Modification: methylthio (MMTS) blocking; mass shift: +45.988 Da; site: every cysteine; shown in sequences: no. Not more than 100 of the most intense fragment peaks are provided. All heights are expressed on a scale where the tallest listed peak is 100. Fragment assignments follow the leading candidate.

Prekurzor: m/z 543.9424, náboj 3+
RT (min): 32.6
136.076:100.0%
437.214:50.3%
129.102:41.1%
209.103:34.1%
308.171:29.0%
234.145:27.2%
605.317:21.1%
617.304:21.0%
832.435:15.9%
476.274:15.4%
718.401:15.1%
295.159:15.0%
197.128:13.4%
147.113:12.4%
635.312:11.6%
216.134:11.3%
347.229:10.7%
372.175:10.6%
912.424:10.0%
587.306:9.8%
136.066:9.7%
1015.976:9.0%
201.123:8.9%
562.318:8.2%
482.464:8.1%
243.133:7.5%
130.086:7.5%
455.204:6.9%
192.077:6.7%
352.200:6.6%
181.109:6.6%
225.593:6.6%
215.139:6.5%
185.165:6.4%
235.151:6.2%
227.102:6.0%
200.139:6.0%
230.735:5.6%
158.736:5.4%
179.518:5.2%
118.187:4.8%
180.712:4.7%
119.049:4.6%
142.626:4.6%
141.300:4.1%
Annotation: y1 +K at 147.113, y2 +S at 234.145, y3 +I at 347.229, y4 +E at 476.274, y5 +E at 605.317, y6 +I at 718.401, y7 +N at 832.435, b2 +AH at 209.103, b3 +V at 308.171, b4 +E at 437.214, b6 +PT at 635.312, b8 +YN at 912.424, y1-H2O at 129.102, y1-NH3 at 130.086, y2-H2O at 216.134, y5-H2O at 587.306, b6-H2O at 617.304, a2 at 181.109, IS internal at 201.123, IE-CO internal at 215.139, EP internal at 227.102, IE internal at 243.133, IEE internal at 372.175, imm. Y at 136.076
Leading candidate: AHVEPTYNIEEISK - firm, 99%
Modified residues: none
Mass error: +0.5 ppm
Intensity explained: 77%
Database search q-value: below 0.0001
From protein: LOW QUALITY PROTEIN: titin (LOC103524768, A0A3Q0IN52)
Protein positions: 1155-1168
Precursor neutral mass: 1628.805 Da
Stretches of unproven order: A1-H2, P5-T6

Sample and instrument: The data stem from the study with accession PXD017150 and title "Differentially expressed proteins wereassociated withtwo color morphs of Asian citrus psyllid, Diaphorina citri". The material is from Diaphorina citri. Protease: trypsin. The mass spectrometer was Q Exactive.